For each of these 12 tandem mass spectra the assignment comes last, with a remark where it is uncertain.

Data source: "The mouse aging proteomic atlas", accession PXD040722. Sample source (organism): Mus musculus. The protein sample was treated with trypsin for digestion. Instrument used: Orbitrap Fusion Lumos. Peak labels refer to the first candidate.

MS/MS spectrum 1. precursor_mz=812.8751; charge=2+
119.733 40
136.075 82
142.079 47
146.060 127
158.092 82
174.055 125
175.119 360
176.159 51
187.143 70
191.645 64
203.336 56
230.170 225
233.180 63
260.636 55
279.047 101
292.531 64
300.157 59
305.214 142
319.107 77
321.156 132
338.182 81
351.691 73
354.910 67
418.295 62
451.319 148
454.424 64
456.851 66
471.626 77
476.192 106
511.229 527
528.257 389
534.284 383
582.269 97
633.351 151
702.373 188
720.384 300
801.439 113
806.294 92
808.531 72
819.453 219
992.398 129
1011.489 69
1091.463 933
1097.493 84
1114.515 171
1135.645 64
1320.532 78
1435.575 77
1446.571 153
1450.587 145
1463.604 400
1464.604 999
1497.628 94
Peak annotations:
m/z 175.119: y1 +R
m/z 338.182: y2 +Y
m/z 528.257: y3 +W[+3.9949]
m/z 806.294: y5 +C[+45.9877]E
m/z 992.398: y7 +SV
m/z 1091.463: y8 +V
m/z 534.284: b3 +[+304.2071]-GGD
m/z 633.351: b4 +V
m/z 720.384: b5 +S
m/z 819.453: b6 +V
m/z 1097.493: b8 +C[+45.9877]E
m/z 158.092: y1-NH3
m/z 321.156: y2-NH3
m/z 511.229: y3-NH3
m/z 702.373: b5-H2O
m/z 801.439: b6-H2O
m/z 279.047: internal C[+45.9877]E
m/z 136.075: imm(Y)
m/z 305.214: whole tag
Peptide: [+304.2071]-GGDVSVC[+45.9877]EW[+3.9949]YR - 0.40
Measured neutral mass: 1623.736 Da

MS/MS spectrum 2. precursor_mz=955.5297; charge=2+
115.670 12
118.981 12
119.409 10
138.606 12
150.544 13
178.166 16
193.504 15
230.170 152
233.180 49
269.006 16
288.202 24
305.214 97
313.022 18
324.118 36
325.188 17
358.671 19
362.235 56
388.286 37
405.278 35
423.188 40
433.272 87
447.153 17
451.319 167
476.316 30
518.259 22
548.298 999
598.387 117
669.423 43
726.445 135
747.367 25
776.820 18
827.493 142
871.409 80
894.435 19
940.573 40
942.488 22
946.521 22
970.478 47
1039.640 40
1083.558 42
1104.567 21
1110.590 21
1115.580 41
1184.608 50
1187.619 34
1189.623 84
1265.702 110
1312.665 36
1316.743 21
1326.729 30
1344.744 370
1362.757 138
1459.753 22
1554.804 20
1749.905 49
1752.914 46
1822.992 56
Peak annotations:
m/z 451.319: y1 +K(+304.21)
m/z 598.387: y2 +F
m/z 669.423: y3 +A
m/z 726.445: y4 +G
m/z 827.493: y5 +T
m/z 940.573: y6 +I
m/z 1039.640: y7 +V
m/z 1265.702: y9 +ED(-18.01)
m/z 1362.757: y10 +P
m/z 362.235: b1 +(+304.21)-G
m/z 433.272: b2 +A
m/z 548.298: b3 +D
m/z 871.409: b6 +PED(-18.01)
m/z 970.478: b7 +V
m/z 1083.558: b8 +I
m/z 1184.608: b9 +T
m/z 1312.665: b11 +GA
m/z 1344.744: y10-H2O
m/z 405.278: a2
m/z 942.488: a7
m/z 946.521: precursor-H2O^2
m/z 324.118: internal PED(-18.01)
m/z 423.188: internal PED(-18.01)V
m/z 305.214: whole tag
Peptide: (+304.21)-GADPED(-18.01)VITGAFK(+304.21) - 0.45; else (+304.21)-GADPE(-18.01)DVITGAFK(+304.21) - 0.45
Too few site-determining ions to place the modification firmly.
Measured neutral mass: 1909.045 Da

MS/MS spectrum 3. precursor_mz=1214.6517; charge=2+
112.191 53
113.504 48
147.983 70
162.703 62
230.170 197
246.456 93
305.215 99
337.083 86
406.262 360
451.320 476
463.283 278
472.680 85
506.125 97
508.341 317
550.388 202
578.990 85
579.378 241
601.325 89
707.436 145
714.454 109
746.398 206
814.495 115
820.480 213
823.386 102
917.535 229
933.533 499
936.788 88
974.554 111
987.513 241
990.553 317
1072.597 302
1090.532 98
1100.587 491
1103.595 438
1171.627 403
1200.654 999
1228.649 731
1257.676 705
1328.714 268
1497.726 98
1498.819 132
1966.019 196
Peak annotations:
m/z 451.320: y1 +K(+304.21)
m/z 508.341: y2 +G
m/z 579.378: y3 +A
m/z 707.436: y5 +GA
m/z 820.480: y6 +P(+15.99)
m/z 933.533: y7 +P(+15.99)
m/z 990.553: y8 +G
m/z 1103.595: y9 +P(+15.99)
m/z 1200.654: y10 +P
m/z 1257.676: y11 +G
m/z 1328.714: y12 +A
m/z 1498.819: y14 +GI
m/z 1966.019: y19
m/z 406.262: b1 +(+304.21)-T
m/z 463.283: b2 +G
m/z 746.398: b5 +P(+15.99)P(+15.99)G
m/z 987.513: b8 +PSG
m/z 1100.587: b9 +I
m/z 1171.627: b10 +A
m/z 1228.649: b11 +G
m/z 1072.597: a9
m/z 305.215: whole tag
Peptide: (+304.21)-TGP(+15.99)P(+15.99)GPSGIAGPP(+15.99)GP(+15.99)P(+15.99)GAAGK(+304.21) - 0.70
Measured neutral mass: 2427.289 Da

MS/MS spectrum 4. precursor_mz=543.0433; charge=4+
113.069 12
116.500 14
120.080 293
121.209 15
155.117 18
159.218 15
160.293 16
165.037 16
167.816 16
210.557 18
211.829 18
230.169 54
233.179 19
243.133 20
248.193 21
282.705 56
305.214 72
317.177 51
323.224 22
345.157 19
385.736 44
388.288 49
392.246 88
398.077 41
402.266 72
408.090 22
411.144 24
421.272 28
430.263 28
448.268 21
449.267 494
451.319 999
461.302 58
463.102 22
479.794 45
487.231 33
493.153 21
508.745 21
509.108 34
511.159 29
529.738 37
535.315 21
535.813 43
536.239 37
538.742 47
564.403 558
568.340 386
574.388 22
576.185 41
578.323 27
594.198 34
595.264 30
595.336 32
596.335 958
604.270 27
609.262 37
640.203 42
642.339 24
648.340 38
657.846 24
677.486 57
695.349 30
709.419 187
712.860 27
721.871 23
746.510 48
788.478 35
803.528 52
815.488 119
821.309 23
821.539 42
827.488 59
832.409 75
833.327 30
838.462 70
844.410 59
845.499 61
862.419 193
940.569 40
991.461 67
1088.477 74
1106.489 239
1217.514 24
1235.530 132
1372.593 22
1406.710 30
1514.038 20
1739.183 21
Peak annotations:
m/z 451.319: y1 +K(+304.21)
m/z 564.403: y2 +L
m/z 282.705: y2^2
m/z 677.486: y3 +I
m/z 821.539: y5 +GS
m/z 392.246: b1 +(+304.21)-S
m/z 449.267: b2 +G
m/z 596.335: b3 +F
m/z 709.419: b4 +I
m/z 862.419: b5 +E(+23.96)
m/z 991.461: b6 +E
m/z 1106.489: b7 +D
m/z 1235.530: b8 +E
m/z 746.510: y4-H2O
m/z 803.528: y5-H2O
m/z 402.266: y5-H2O^2
m/z 721.871: y10-H2O^2
m/z 578.323: b3-H2O
m/z 844.410: b5-H2O
m/z 1088.477: b7-H2O
m/z 1217.514: b8-H2O
m/z 421.272: a2
m/z 568.340: a3
m/z 243.133: internal EL
m/z 398.077: internal E(+23.96)ED
m/z 511.159: internal IE(+23.96)ED
m/z 120.080: imm(F)
m/z 305.214: whole tag
Peptide: (+304.21)-SGFIEEDELGSILK(+304.21) with an aluminium ion in place of three protons (+23.958 Da); the site is not settled - 0.90
Source protein: Parvalbumin alpha (Pvalb, P32848); Measured neutral mass: 2168.144 Da

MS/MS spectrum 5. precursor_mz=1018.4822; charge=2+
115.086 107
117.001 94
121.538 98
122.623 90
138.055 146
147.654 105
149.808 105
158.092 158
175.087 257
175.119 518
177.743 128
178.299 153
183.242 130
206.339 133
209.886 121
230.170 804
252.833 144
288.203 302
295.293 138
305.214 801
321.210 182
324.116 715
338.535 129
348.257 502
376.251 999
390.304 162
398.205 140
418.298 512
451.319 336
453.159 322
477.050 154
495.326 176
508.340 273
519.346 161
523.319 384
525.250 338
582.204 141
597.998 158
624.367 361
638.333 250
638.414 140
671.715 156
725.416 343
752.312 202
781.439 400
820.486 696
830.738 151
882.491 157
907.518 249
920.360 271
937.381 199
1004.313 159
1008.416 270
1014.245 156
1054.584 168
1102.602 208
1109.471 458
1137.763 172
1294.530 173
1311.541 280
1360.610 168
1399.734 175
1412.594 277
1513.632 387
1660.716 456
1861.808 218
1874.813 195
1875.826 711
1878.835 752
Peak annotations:
m/z 175.119: y1 +R
m/z 324.116: y2 +C[+45.9877]
m/z 453.159: y3 +E
m/z 582.204: y4 +E
m/z 752.312: y6 +GI
m/z 937.381: y8 +NA
m/z 1008.416: y9 +A
m/z 1109.471: y10 +T
m/z 1311.541: y11 +W[+15.9949]
m/z 1412.594: y12 +T
m/z 1513.632: y13 +T
m/z 1660.716: y14 +F
m/z 376.251: b1 +[+304.2071]-A
m/z 523.319: b2 +F
m/z 624.367: b3 +T
m/z 725.416: b4 +T
m/z 158.092: y1-NH3
m/z 920.360: y8-NH3
m/z 1294.530: y11-NH3
m/z 348.257: a1
m/z 495.326: a2
m/z 305.214: whole tag
Peptide: [+304.2071]-AFTTW[+15.9949]TANAGIEEC[+45.9877]R - 0.40
Measured neutral mass: 2034.950 Da

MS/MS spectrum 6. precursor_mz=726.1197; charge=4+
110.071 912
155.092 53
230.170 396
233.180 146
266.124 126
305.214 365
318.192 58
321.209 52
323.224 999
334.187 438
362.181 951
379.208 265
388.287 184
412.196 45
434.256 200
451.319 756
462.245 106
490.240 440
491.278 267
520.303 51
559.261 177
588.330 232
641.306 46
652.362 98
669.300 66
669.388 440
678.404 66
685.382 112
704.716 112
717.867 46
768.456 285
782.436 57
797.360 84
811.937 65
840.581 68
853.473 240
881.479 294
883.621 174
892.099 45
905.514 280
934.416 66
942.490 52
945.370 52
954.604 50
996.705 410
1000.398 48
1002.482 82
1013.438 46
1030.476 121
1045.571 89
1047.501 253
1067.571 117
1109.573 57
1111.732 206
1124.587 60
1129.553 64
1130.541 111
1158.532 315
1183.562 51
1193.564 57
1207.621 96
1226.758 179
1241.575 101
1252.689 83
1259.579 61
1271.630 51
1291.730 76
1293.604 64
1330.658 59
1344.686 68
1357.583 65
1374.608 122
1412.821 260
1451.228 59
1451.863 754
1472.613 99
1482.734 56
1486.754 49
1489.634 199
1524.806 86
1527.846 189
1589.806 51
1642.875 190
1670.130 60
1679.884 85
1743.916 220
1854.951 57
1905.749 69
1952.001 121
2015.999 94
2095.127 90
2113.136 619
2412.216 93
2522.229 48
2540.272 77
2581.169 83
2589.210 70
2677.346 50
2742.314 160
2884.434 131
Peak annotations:
m/z 451.319: y1 +K[+304.2071]
m/z 883.621: y2 +K[+304.2071]
m/z 996.705: y3 +L
m/z 1111.732: y4 +D
m/z 1226.758: y5 +D
m/z 678.404: y6^2 +E
m/z 1412.821: y7 +G
m/z 1527.846: y8 +D
m/z 1642.875: y9 +D
m/z 1743.916: y10 +T
m/z 1854.951: y11 +Q[-17.0265]
m/z 1002.482: y12^2 +C[+45.9877]
m/z 1047.501: b6
m/z 1158.532: b7 +Q[-17.0265]
m/z 1259.579: b8 +T
m/z 1374.608: b9 +D
m/z 1489.634: b10 +D
m/z 1905.749: b14
m/z 881.479: b5-NH3
m/z 1030.476: b6-NH3
m/z 1241.575: b8-H2O
m/z 1357.583: b9-NH3
m/z 1472.613: b10-NH3
m/z 1130.541: a7
m/z 1451.228: precursor^2
m/z 379.208: internal LHQ
m/z 110.071: imm(H)
m/z 305.214: whole tag
Peptide: [+304.2071]-QLHQSC[+45.9877]Q[-17.0265]TDDGEDDLK[+304.2071]K[+304.2071] - 0.25; else [+304.2071]-Q[-17.0265]LHQSC[+45.9877]QTDDGEDDLK[+304.2071]K[+304.2071] - 0.05; else [+304.2071]-QLHQ[-17.0265]SC[+45.9877]QTDDGEDDLK[+304.2071]K[+304.2071] - 0.05
Too few site-determining ions to place the modification firmly.
Measured neutral mass: 2900.450 Da

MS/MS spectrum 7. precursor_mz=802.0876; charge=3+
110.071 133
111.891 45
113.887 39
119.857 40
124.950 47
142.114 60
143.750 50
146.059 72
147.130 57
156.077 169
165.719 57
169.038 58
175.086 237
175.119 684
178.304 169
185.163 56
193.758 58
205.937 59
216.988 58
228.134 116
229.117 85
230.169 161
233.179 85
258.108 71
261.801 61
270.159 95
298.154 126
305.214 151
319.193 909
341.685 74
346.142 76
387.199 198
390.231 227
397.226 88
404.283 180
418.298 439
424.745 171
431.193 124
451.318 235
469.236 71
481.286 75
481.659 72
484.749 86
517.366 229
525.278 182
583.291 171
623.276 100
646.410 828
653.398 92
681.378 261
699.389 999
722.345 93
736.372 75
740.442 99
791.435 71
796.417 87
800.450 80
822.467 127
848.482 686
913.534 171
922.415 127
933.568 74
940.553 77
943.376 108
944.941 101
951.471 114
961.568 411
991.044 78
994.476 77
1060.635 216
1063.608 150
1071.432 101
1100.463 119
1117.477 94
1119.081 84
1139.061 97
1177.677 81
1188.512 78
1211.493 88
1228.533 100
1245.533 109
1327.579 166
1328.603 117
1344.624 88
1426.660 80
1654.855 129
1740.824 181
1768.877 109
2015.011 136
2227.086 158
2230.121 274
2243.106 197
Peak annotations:
m/z 175.119: y1 +R
m/z 387.199: y3 +PD
m/z 699.389: y6 +VGR
m/z 484.749: y9^2 +GPD
m/z 1117.477: y10 +C[+45.9877]
m/z 623.276: y11^2 +Q
m/z 1344.624: y12 +V
m/z 722.345: y13^2 +V
m/z 418.298: b1 +[+304.2071]-L
m/z 517.366: b2 +V
m/z 646.410: b3 +E
m/z 848.482: b4 +W[+15.9949]
m/z 961.568: b5 +I
m/z 1060.635: b6 +V
m/z 2230.121: b17
m/z 583.291: y5-NH3
m/z 681.378: y6-H2O
m/z 341.685: y6-NH3^2
m/z 951.471: y9-NH3
m/z 1100.463: y10-NH3
m/z 1327.579: y12-NH3
m/z 1426.660: y13-NH3
m/z 1740.824: y15-H2O
m/z 933.568: a5
m/z 796.417: precursor-NH3^3
m/z 228.134: internal VQ
m/z 229.117: internal VE
m/z 431.193: internal VEW[+15.9949]
m/z 525.278: internal PDVGR
m/z 305.214: whole tag
Peptide: [+304.2071]-LVEW[+15.9949]IVVQC[+45.9877]GPDVGRPDR - 0.40
Measured neutral mass: 2403.241 Da

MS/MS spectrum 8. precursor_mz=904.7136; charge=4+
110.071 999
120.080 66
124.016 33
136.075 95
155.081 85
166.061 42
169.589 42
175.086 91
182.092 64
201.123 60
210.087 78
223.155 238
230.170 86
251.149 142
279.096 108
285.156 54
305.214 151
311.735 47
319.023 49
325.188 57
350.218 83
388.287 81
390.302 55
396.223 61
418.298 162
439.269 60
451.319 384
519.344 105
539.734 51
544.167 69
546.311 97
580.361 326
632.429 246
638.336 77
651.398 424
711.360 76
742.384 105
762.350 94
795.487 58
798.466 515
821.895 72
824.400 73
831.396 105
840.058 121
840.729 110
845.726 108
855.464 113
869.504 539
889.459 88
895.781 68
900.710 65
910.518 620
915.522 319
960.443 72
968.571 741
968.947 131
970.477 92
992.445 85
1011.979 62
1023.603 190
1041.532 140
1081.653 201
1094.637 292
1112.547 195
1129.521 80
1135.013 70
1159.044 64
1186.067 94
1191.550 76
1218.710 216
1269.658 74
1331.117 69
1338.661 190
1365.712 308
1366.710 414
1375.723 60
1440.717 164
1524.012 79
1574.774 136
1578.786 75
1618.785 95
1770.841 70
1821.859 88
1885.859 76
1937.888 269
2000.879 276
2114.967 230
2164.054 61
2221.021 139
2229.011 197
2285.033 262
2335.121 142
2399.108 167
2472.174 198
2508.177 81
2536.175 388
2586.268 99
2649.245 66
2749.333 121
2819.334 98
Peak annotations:
m/z 451.319: y1 +K(+304.21)
m/z 580.361: y2 +E
m/z 651.398: y3 +A
m/z 798.466: y4 +F
m/z 869.504: y5 +A
m/z 968.571: y6 +V
m/z 1081.653: y7 +I
m/z 1218.710: y8 +H
m/z 418.298: b1 +(+304.21)-L
m/z 915.522: b5
m/z 1770.841: b11
m/z 1885.859: b12 +D
m/z 2000.879: b13 +D
m/z 2285.033: b16 +LNG
m/z 845.726: b18^3 +IH
m/z 390.302: a1
m/z 285.156: internal LNG
m/z 350.218: internal HIV
m/z 110.071: imm(H)
m/z 120.080: imm(F)
m/z 305.214: whole tag
Peptide: (+304.21)-LRPEDMFETW(+31.99)EDDLNGIHIVAFAEK(+304.21) - 0.45; else (+304.21)-LRPEDM(+31.99)FETWEDDLNGIHIVAFAEK(+304.21) - 0.45
Too few site-determining ions to place the modification firmly.
Source protein: Calsequestrin-2 (Casq2, O09161); Measured neutral mass: 3614.825 Da

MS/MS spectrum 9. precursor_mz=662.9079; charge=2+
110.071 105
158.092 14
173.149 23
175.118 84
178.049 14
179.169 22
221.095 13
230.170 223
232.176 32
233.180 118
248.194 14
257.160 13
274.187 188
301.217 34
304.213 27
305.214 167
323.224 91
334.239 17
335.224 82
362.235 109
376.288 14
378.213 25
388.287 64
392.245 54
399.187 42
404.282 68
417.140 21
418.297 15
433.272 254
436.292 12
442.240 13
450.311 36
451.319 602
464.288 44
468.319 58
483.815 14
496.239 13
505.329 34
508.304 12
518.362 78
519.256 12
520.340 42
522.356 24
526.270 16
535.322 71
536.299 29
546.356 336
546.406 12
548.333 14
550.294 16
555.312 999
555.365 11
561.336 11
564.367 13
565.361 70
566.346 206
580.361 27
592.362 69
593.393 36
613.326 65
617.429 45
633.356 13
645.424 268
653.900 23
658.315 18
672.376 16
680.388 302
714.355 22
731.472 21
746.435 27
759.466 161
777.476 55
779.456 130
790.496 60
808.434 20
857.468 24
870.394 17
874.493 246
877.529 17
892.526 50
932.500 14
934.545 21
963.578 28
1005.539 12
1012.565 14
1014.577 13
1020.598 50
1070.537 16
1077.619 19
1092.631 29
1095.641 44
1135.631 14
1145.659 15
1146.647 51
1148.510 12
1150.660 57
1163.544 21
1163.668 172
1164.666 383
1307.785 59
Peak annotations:
m/z 451.319: y1 +K(+304.21)
m/z 566.346: y2 +N(+0.98)
m/z 680.388: y3 +N
m/z 779.456: y4 +V
m/z 963.578: y6 +AL
m/z 362.235: b1 +(+304.21)-G
m/z 433.272: b2 +A
m/z 546.356: b3 +L
m/z 645.424: b4 +V
m/z 759.466: b5 +N
m/z 874.493: b6 +N(+0.98)
m/z 548.333: y2-H2O
m/z 857.468: b6-NH3
m/z 334.239: a1
m/z 518.362: a3
m/z 617.429: a4
m/z 731.472: a5
m/z 653.900: precursor-H2O^2
m/z 305.214: whole tag
Peptide: (+304.21)-GALVNN(+0.98)K(+304.21) - 0.99
Share of listed intensity explained: 40%; Source protein: Mitochondrial brown fat uncoupling protein 1 (Ucp1, P12242); Measured neutral mass: 1323.801 Da; Residues the ladder does not order: none

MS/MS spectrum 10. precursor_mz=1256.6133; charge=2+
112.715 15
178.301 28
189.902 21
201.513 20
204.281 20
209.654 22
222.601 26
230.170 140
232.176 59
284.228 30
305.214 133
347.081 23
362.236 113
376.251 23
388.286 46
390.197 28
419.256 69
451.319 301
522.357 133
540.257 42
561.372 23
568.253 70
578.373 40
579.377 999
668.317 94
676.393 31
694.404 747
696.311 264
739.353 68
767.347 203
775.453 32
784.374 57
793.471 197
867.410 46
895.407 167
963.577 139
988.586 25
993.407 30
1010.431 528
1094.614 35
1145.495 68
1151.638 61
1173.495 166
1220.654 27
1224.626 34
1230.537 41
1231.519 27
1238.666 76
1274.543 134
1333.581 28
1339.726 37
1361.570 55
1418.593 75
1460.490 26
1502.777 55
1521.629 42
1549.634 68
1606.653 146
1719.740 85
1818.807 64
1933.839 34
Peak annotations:
m/z 451.319: y1 +K[+304.2071]
m/z 522.357: y2 +A
m/z 579.377: y3 +G
m/z 694.404: y4 +N[+0.9840]
m/z 793.471: y5 +V
m/z 963.577: y7 +GI
m/z 1094.614: y8 +M
m/z 1151.638: y9 +G
m/z 1238.666: y10 +S
m/z 1339.726: y11 +T
m/z 1502.777: y12 +Y
m/z 362.236: b1 +[+304.2071]-G
m/z 419.256: b2 +G
m/z 568.253: b3 +C[+45.9877]
m/z 696.311: b4 +Q
m/z 767.347: b5 +A
m/z 895.407: b6 +Q
m/z 1010.431: b7 +D
m/z 1173.495: b8 +Y
m/z 1274.543: b9 +T
m/z 1361.570: b10 +S
m/z 1418.593: b11 +G
m/z 1549.634: b12 +M
m/z 1606.653: b13 +G
m/z 1719.740: b14 +I
m/z 1818.807: b15 +V
m/z 1933.839: b16 +N[+0.9840]
m/z 676.393: y4-H2O
m/z 1220.654: y10-H2O
m/z 993.407: b7-NH3
m/z 540.257: a3
m/z 668.317: a4
m/z 739.353: a5
m/z 867.410: a6
m/z 1145.495: a8
m/z 1333.581: a10
m/z 305.214: whole tag
Peptide: [+304.2071]-GGC[+45.9877]QAQDYTSGMGIVN[+0.9840]GAK[+304.2071] - 0.90
Source protein: Adipocyte enhancer-binding protein 1 (Aebp1, Q640N1); Measured neutral mass: 2511.212 Da

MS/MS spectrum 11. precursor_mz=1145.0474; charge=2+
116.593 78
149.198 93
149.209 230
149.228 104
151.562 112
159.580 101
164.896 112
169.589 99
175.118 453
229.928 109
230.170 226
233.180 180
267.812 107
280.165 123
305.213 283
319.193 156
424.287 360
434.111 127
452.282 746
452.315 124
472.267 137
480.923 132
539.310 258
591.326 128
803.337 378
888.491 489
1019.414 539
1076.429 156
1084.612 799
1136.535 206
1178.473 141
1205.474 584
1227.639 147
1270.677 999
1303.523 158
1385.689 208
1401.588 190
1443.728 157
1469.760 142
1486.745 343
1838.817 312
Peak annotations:
m/z 175.118: y1 +R
m/z 591.326: y4 +TW[+15.9949]L
m/z 888.491: y7 +PTV
m/z 1084.612: y9 +PV
m/z 1270.677: y11 +GE
m/z 1385.689: y12 +D
m/z 1486.745: y13 +T
m/z 452.282: b1 +[+304.2071]-F
m/z 539.310: b2 +S
m/z 803.337: b4 +C[+45.9877]D
m/z 1019.414: b6 +TD
m/z 1076.429: b7 +G
m/z 1205.474: b8 +E
m/z 1401.588: b10 +PV
m/z 472.267: y3-H2O
m/z 424.287: a1
m/z 1136.535: precursor-NH3^2
m/z 305.213: whole tag
Peptide: [+304.2071]-FSC[+45.9877]DTDGEPVPTVTW[+15.9949]LR - 0.35
Measured neutral mass: 2288.080 Da

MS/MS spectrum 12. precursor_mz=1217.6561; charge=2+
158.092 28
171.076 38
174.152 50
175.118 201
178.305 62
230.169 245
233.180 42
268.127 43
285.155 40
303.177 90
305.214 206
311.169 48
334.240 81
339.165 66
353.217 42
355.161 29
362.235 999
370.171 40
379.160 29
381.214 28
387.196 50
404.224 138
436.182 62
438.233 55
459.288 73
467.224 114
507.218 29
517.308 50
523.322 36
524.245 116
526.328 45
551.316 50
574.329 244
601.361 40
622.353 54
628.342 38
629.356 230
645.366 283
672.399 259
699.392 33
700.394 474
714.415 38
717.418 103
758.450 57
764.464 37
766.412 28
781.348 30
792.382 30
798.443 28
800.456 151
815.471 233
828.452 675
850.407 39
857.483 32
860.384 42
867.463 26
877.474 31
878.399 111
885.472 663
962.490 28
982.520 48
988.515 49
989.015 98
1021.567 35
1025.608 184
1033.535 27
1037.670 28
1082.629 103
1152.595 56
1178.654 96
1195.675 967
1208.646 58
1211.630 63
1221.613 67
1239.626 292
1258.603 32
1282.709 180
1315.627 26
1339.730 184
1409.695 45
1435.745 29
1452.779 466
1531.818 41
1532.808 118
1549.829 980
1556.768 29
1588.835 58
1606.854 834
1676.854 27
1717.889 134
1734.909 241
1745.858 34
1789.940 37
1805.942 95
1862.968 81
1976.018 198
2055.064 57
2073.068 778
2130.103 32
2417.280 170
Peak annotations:
m/z 175.118: y1 +R
m/z 303.177: y3 +GA
m/z 404.224: y4 +T
m/z 517.308: y5 +L
m/z 574.329: y6 +G
m/z 645.366: y7 +A
m/z 758.450: y8 +I
m/z 815.471: y9 +G
m/z 1025.608: y11 +PL
m/z 1082.629: y12 +G
m/z 1195.675: y13 +P(+15.99)
m/z 1282.709: y14 +S
m/z 1339.730: y15 +G
m/z 1452.779: y16 +P(+15.99)
m/z 1549.829: y17 +P
m/z 1606.854: y18 +G
m/z 1734.909: y19 +Q
m/z 1805.942: y20 +A
m/z 1862.968: y21 +G
m/z 1976.018: y22 +P(+15.99)
m/z 988.515: y22^2
m/z 2073.068: y23 +P
m/z 362.235: b1 +(+304.21)-G
m/z 459.288: b2 +P
m/z 629.356: b4 +P(+15.99)G
m/z 700.394: b5 +A
m/z 828.452: b6 +Q
m/z 885.472: b7 +G
m/z 982.520: b8 +P
m/z 1152.595: b10 +P(+15.99)G
m/z 1239.626: b11 +S
m/z 1409.695: b13 +P(+15.99)G
m/z 1676.854: b16 +PLG
m/z 1789.940: b17 +I
m/z 158.092: y1-NH3
m/z 387.196: y4-NH3
m/z 628.342: y7-NH3
m/z 798.443: y9-NH3
m/z 1178.654: y13-NH3
m/z 1435.745: y16-NH3
m/z 1531.818: y17-H2O
m/z 1532.808: y17-NH3
m/z 766.412: y17-H2O^2
m/z 1588.835: y18-H2O
m/z 1717.889: y19-NH3
m/z 2055.064: y23-H2O
m/z 867.463: b7-H2O
m/z 1221.613: b11-H2O
m/z 334.240: a1
m/z 601.361: a4
m/z 672.399: a5
m/z 800.456: a6
m/z 857.483: a7
m/z 1211.630: a11
m/z 1208.646: precursor-H2O^2
m/z 171.076: internal P(+15.99)G
m/z 268.127: internal PP(+15.99)G
m/z 339.165: internal PP(+15.99)GA
m/z 355.161: internal PP(+15.99)GS
m/z 370.171: internal P(+15.99)GAQ
m/z 381.214: internal P(+15.99)GPL
m/z 438.233: internal P(+15.99)GPLG
m/z 467.224: internal PP(+15.99)GAQ
m/z 524.245: internal PP(+15.99)GAQG
m/z 551.316: internal P(+15.99)GPLGI
m/z 305.214: whole tag
m/z 989.015: y22^2 iso1
Peptide: (+304.21)-GPP(+15.99)GAQGPP(+15.99)GSP(+15.99)GPLGIAGLTGAR - 0.90
Share of listed intensity explained: 88%; Source protein: Collagen alpha-1(III) chain (Col3a1, P08121); Measured neutral mass: 2433.298 Da; Residues the ladder does not order: P14-L15, G22-A23